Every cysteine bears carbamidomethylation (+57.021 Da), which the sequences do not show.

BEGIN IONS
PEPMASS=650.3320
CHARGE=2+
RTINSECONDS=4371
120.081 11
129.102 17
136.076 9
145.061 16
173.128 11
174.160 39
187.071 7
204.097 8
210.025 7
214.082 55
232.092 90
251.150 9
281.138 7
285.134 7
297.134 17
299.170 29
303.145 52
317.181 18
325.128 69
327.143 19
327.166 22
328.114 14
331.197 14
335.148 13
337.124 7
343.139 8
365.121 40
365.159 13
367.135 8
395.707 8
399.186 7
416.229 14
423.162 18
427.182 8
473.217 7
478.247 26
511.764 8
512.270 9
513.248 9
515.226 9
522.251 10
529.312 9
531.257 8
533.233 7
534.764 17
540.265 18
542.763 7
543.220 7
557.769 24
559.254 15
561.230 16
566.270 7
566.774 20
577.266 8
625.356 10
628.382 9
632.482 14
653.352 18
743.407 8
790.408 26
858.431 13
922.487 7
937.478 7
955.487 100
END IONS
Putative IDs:
1. SGSLPDDVLLHF: almost certain
Chemical formula: C59H90N14O19 | Calculated monoisotopic mass: 1298.6507 Da | Precursor error: -0.9 ppm | Bonds covered: 9 of 11 | Order not fixed by the main ion series: S1-G2, H11-F12
Ion assignments: 303.145 -> y(2); 416.229 -> y(3); 529.312 -> y(4); 628.382 -> y(5); 743.407 -> y(6); 858.431 -> y(7); 955.487 -> y(8); 478.247 -> y(8)^2+; 145.061 -> b(2); 232.092 -> b(3); 285.134 -> y(2)-H2O; 937.478 -> y(8)-H2O; 214.082 -> b(3)-H2O; 327.166 -> b(4)-H2O; 204.097 -> a(3); 328.114 -> PDD internal; 427.182 -> PDDV internal; 540.265 -> PDDVL internal; 653.352 -> PDDVLL internal; 120.081 -> immonium F

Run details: Proteolytic enzyme: trypsin. The instrument was Q Exactive HF.